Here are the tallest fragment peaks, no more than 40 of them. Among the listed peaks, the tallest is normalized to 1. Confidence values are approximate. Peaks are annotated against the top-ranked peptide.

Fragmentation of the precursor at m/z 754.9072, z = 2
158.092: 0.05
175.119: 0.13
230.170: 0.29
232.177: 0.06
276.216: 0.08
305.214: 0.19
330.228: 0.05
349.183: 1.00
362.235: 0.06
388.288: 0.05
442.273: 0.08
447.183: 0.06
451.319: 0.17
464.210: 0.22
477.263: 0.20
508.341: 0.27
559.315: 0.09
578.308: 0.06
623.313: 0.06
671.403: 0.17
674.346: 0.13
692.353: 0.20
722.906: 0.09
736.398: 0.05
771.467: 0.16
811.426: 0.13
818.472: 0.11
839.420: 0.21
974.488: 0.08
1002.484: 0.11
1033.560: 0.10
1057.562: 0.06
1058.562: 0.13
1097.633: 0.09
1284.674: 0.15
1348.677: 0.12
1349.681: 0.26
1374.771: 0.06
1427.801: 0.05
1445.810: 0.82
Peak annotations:
mz,ion
158.092,y1-NH3+
175.119,y1+
305.214,cleaved tag
349.183,y3+
447.183,y4-NH3+
464.210,y4+
559.315,b3-CH4SO+
623.313,b3+
674.346,y6+
722.906,prec-CH4SO++
736.398,b4+
771.467,b5-CH4SO+
1057.562,y10+
Sequence: (+304.21)-M(+15.99)GNIVPLN(+0.98)SSR
Confidence in the match: 99%
Runners-up: none in contention
PTMs: a TMTpro tag on the N-terminus, oxidation on M1 and deamidation on N8 | Formula: C57[13C]7H110N16[15N]2O21S | Monoisotopic mass: 1507.7989 Da | Mass error: +0.6 ppm | Intensity explained: 35% | Bond coverage: 7 of 10 | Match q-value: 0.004 | Precursor neutral mass: 1507.800 Da | Stretches of unproven order: G2-N3, P6-L7

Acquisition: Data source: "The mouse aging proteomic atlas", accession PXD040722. Source organism: Mus musculus. Experimental condition: strain: C57BL/6J; genotype: wild type; mixed in run: ages 6, 15, 24 and 30 months. The peptides come from proteins digested with trypsin. Instrument for these spectra: Orbitrap Fusion Lumos.